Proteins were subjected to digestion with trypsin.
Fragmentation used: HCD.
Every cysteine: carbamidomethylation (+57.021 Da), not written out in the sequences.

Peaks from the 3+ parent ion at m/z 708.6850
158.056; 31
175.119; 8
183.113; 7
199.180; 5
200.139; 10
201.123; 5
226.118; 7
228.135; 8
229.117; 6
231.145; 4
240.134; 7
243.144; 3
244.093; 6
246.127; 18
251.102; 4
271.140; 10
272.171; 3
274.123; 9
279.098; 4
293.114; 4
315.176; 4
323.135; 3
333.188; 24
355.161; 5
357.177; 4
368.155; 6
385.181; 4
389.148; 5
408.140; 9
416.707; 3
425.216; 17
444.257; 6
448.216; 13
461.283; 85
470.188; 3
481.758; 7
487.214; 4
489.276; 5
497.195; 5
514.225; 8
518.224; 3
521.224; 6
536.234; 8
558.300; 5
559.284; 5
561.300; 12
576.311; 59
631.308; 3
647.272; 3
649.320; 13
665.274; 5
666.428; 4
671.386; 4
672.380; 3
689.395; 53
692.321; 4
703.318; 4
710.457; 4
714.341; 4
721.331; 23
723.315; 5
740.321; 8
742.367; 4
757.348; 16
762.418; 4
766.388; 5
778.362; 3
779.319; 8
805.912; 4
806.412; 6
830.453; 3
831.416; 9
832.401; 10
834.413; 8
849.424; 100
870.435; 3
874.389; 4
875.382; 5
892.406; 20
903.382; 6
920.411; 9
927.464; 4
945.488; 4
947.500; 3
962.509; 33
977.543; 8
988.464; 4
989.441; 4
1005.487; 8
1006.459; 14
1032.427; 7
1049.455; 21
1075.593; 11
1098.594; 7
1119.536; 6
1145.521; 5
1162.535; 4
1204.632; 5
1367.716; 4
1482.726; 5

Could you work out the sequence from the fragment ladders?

Given a precursor m/z of 708.6850 and a charge of 3+, the neutral mass equals 2123.033 Da.

y ladder from the C-terminus, baseline water + proton = 19.018:
y(n) 461.283: +442.265 = a gap, not read here
y(n) 576.311: +115.028 = D
y(n) 689.395: +113.084 = L/I
y(n) 849.424: +160.029 = C(+57.02)
y(n) 962.509: +113.085 = L/I
y(n) 1075.593: +113.084 = L/I
y(n) 1204.632: +129.039 = E
y(n) 1482.726: +278.094 = maybe D + Y, or F + M, or M + M(+15.99); order not shown
Last y ion to whole peptide (MH+): 641.31 = a gap, not read here

b ladder, starting at 1.007 for a proton, read from the N-terminus:
b1 158.056: +157.049 = N with the terminal +43.01
b2 271.140: +113.084 = L/I
b3 385.181: +114.041 = N
b4 514.225: +129.044 = E
b6 757.348: +243.123 = maybe D + K, or R + S; order not shown
b7 920.411: +163.063 = Y
b8 1049.455: +129.044 = E
b9 1162.535: +113.080 = L/I

Across the two ladders, b 514.225 to the complement of y 1482.726: 128.10 = K
Across the two ladders, b 757.348 to the complement of y 1482.726: 115.03 = D

Putting the steps together: [Carbamyl]-NLNEKDYELLCLD<442.265>. This is not a full sequence. Read L as L or I.

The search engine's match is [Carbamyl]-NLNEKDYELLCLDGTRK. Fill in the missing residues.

GTRK accounts for the 442.265 gap (calc. 442.265).
Peptide mass: 2123.032 Da (calculated).

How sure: firm, 99%
Matched peaks: 461.283 = y4; 231.145 = y4++; 576.311 = y5 +D; 689.395 = y6 +L; 849.424 = y7 +C; 425.216 = y7++; 962.509 = y8 +L; 481.758 = y8++; 1075.593 = y9 +L; 1204.632 = y10 +E; 1482.726 = y12 +DY; 805.912 = y13++ +K; 870.435 = y14++ +E; 927.464 = y15++ +N; 158.056 = b1 +[Carbamyl]-N; 271.140 = b2 +L; 385.181 = b3 +N; 514.225 = b4 +E; 757.348 = b6 +KD; 920.411 = b7 +Y; 1049.455 = b8 +E; 1162.535 = b9 +L; 444.257 = y4-NH3; 558.300 = y5-H2O; 559.284 = y5-NH3; 671.386 = y6-H2O; 831.416 = y7-H2O; 416.707 = y7-NH3++; 945.488 = y8-NH3; 368.155 = b3-NH3; 497.195 = b4-NH3; 740.321 = b6-NH3; 903.382 = b7-NH3; 1032.427 = b8-NH3; 1145.521 = b9-NH3; 243.144 = a2; 200.139 = internal LN-CO; 201.123 = internal LD-CO; 228.135 = internal LN; 229.117 = internal LD; 244.093 = internal NE; 246.127 = internal LC-CO; 251.102 = internal DY-CO; 274.123 = internal LC; 279.098 = internal DY; 293.114 = internal YE; 315.176 = internal GTR; 357.177 = internal LNE; 389.148 = internal CLD; 408.140 = internal DYE; 487.214 = internal NEKD; 521.224 = internal DYEL; 536.234 = internal EKDY; 806.412 = y13++ isotope